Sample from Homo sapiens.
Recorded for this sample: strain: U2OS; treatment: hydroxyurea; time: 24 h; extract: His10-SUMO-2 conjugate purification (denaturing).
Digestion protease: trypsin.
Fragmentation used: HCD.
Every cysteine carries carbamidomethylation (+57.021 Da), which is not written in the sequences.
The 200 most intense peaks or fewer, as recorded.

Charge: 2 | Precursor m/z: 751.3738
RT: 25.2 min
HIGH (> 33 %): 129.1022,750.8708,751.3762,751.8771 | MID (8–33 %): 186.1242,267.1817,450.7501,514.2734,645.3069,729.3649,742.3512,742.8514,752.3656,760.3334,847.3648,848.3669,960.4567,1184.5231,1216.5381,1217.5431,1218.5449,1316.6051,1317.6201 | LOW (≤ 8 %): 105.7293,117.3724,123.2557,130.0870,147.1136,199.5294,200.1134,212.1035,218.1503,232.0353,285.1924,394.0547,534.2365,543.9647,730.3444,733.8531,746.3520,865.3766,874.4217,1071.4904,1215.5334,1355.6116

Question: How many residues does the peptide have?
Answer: The peptide is 13 residues long.

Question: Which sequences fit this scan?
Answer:
- GKVEQLSPEEEEK, probability 99%

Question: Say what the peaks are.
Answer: 129.1022 y1-H2O, 130.0870 y1-NH3, 147.1136 y1, 186.1242 b2, 267.1817 b3-H2O, 285.1924 b3, 534.2365 y4, 742.3512 precursor-H2O^2+, 742.8514 precursor-NH3^2+, 760.3334 y6, 847.3648 y7, 848.3669 y7 M+1, 960.4567 y8, 1071.4904 y9-NH3, 1217.5431 y10, 1218.5449 y10 M+1, 1316.6051 y11, 1355.6116 b12

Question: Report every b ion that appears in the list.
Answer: b2, b3 and b12.

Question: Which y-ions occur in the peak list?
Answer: y1, y4, y6, y7, y8, y10 and y11.